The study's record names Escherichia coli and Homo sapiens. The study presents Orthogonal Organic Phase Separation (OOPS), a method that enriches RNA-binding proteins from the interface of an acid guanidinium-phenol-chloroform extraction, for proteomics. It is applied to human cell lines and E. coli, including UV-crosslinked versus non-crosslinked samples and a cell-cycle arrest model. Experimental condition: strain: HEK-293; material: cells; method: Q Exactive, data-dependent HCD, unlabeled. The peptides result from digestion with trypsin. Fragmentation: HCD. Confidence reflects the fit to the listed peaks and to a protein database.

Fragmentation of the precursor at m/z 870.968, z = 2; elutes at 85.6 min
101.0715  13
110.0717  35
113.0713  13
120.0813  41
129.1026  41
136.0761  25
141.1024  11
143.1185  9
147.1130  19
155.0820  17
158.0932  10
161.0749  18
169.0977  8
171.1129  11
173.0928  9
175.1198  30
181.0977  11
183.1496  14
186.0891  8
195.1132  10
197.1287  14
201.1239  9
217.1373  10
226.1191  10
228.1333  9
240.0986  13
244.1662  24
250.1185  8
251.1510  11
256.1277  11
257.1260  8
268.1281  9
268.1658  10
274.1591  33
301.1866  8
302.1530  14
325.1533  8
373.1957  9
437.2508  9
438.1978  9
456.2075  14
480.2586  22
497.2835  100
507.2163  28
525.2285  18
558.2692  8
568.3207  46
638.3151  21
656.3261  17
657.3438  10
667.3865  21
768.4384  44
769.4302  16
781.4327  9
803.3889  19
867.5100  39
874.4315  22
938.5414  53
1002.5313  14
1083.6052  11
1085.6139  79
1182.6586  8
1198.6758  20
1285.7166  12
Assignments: y1 175.1198; y5 497.2835; y6 568.3207; y7 667.3865; y8 768.4384; y9 867.5100; y10 938.5414; y11 1085.6139; y12 1198.6758; y13 1285.7166; b5 456.2075; b7 656.3261; b8 803.3889; b9 874.4315; y1-NH3 158.0932; y5-NH3 480.2586; b3-H2O 240.0986; b5-H2O 438.1978; b6-H2O 525.2285; b7-H2O 638.3151; a2 173.0928; internal AP-CO 141.1024; internal AV-CO 143.1185; internal GP 155.0820; internal AP 169.0977; internal AV 171.1129; internal PP 195.1132; internal SL 201.1239; internal PGA 226.1191; internal GPT 256.1277; internal VAP 268.1658; imm F 120.0813
Assignment: (+26)-SSGPTSLFAVTVAPPGAR [very likely, 85%]
Mods: an acetaldehyde adduct on the N-terminus | Explained intensity: 62% | Taxon: Homo sapiens | Neutral mass: 1739.921 Da